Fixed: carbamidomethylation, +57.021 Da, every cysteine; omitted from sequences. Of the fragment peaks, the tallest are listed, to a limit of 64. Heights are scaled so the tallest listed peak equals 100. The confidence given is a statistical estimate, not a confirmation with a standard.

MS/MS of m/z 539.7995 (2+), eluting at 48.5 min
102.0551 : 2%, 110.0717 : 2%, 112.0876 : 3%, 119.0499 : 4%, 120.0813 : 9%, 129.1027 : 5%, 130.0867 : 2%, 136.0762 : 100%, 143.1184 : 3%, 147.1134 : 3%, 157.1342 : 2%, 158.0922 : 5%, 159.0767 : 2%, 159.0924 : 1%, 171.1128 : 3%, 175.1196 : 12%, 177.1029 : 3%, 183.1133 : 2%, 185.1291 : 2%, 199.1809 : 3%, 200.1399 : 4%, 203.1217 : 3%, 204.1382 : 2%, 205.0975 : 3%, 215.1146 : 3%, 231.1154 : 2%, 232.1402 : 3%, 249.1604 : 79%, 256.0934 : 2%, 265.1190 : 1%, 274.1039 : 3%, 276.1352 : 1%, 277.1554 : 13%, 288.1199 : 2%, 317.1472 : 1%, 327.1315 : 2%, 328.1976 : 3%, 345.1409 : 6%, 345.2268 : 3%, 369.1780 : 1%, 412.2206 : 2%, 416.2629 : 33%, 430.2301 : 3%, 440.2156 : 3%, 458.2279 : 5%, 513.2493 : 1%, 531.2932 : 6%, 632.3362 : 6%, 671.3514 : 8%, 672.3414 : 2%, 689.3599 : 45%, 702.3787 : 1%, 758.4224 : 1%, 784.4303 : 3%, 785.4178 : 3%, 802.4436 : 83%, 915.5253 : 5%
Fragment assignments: y1+ +R (175.12), y2+ +G (232.14), y3+ +L (345.23), y4+ +A (416.26), y5+ +D (531.29), y6+ +T (632.34), y7+ +G (689.36), y8+ +L (802.44), y9+ +I (915.53), b2+ +YI (277.16), y1-NH3+ (158.09), y2-NH3+ (215.11), y3-NH3+ (328.20), y7-H2O+ (671.35), y7-NH3+ (672.34), y8-H2O+ (784.43), y8-NH3+ (785.42), a2+ (249.16), internal-LG-CO (143.12), internal-AL-CO (157.13), internal-GT (159.08), internal-LG (171.11), internal-AL (185.13), internal-GTD-H2O (256.09), internal-GTD (274.10), internal-TDA (288.12), internal-GTDA (345.14), imm. R-NH3 (112.09), imm. Y (136.08)
Top candidate: YILGTDALGR
Match confidence: uncertain
Other candidates: YLLGTDALGR (uncertain)
Precursor neutral mass: 1077.584 Da

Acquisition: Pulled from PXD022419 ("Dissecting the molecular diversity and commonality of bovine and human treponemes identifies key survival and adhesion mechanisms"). Sample details: material: cell pellet. The proteins underwent trypsin digestion. The spectra were recorded on Q Exactive.